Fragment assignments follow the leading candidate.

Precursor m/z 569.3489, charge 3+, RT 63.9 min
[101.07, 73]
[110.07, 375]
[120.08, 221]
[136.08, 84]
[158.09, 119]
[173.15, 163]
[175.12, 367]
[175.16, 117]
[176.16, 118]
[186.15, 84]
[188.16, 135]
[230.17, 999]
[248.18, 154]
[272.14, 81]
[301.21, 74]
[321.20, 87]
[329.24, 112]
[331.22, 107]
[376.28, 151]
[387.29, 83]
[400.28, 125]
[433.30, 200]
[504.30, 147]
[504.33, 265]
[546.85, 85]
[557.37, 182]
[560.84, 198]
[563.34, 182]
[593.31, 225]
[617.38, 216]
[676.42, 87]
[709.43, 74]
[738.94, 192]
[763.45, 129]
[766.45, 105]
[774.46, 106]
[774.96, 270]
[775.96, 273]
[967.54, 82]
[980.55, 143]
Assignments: [(120.08, "imm(F)"), (158.09, "y1-NH3"), (175.12, "y1"), (230.17, "whole tag"), (272.14, "y2-NH3"), (331.22, "b1"), (504.30, "b4 2+"), (560.84, "b5 2+"), (617.38, "b6 2+")]
Candidate sequences:
  (tmt)-TFD(cam)K(tmt)ILIANR	very weak
Observed mass: 1705.025 Da

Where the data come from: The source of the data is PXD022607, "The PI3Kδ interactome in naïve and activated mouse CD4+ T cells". The sample originates from Mus musculus. Conditions of this sample: material: CD4+ T cell blasts; extract: streptavidin affinity purification; mixed: p110δ-AviTag vs control pull-down, unstimulated vs TCR-stimulated. Protease used: trypsin. The instrument in this experiment was Q Exactive Plus; ions were fragmented by HCD.